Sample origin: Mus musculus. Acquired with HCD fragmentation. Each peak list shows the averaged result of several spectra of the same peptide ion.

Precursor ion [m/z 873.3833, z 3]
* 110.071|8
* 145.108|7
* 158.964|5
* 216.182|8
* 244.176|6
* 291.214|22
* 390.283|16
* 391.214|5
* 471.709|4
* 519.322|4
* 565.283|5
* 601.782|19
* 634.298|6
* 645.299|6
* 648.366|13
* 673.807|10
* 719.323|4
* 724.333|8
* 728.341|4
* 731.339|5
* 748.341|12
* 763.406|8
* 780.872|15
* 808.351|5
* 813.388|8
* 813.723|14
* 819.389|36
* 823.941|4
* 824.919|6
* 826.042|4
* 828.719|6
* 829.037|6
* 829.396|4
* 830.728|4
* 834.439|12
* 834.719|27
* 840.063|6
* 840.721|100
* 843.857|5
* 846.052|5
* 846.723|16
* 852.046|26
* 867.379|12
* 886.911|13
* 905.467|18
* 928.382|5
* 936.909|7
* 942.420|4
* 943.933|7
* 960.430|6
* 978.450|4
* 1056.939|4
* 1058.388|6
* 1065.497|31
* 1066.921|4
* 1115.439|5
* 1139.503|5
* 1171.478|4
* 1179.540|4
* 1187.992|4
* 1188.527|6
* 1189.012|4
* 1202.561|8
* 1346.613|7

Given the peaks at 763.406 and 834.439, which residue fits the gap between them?
The separation is 71.033, consistent with alanine (A) at residue mass 71.037.

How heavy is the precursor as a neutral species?
M = (m/z − 1.00728) × 3 = 2617.128 Da.

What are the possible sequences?
1) (itraq4)-VM(ox)SSS(ph)NPDLTGSHC(cam)AADEEVK(itraq4) (85%)
2) (itraq4)-VM(ox)SS(ph)SNPDLTGSHC(cam)AADEEVK(itraq4) (5%)
3) (itraq4)-VM(ox)S(ph)SSNPDLTGSHC(cam)AADEEVK(itraq4) (5%)

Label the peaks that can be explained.
  291.214 y1
  390.283 y2
  519.322 y3
  648.366 y4
  763.406 y5
  834.439 y6
  905.467 y7
  1065.497 y8
  1202.561 y9
  601.782 y9^2
  645.299 y10^2
  1346.613 y11
  673.807 y11^2
  724.333 y12^2
  780.872 y13^2
  886.911 y15^2
  943.933 y16^2
  1187.992 y20^2
  244.176 b1
  391.214 b2
  565.283 b4
  1058.388 b8
  1171.478 b9
  928.382 b16^2
  829.396 y14-18^2
  978.450 y17-98^2
  634.298 b5-98
  748.341 b6-98
  960.430 b8-98
  728.341 b13-98^2
  808.351 b14-98^2
  843.857 b15-98^2
  936.909 b17-98^2
  216.182 a1
  840.721 precursor-98^3
  852.046 precursor-64^3
  867.379 precursor-18^3
  110.071 H immonium
  145.108 cleaved tag

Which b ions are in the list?
b1, b2, b4, b8, b9 and b16.